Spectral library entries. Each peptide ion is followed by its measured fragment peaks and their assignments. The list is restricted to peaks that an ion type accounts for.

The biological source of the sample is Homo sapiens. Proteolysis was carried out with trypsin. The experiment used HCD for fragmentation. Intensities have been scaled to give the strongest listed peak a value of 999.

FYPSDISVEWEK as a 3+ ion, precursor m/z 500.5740
120.081	735	immonium F
129.102	195	y1-H2O
130.066	97	y2-NH3++
130.086	119	y1-NH3
136.076	826	immonium Y
147.113	225	y1
157.097	92	int PS-CO
159.092	314	immonium W
159.113	332	int SV-CO
167.082	55	int PS-H2O
173.129	46	int IS-CO
183.113	34	int IS-H2O
185.092	128	int PS
187.108	129	int SV
201.123	173	int IS
258.145	201	y2-H2O
276.156	212	y2
282.109	286	int PSD-H2O
283.144	515	a2
300.119	999	int PSD
311.140	134	b2
316.150	93	int SDI
413.205	87	int PSDI
462.235	317	y3
502.226	34	int SVEW
573.267	193	y4-H2O
591.278	344	y4
610.249	35	b5
690.344	179	y5
777.376	281	y6
1005.489	30	y8
1092.520	80	y9
Probability: 0.99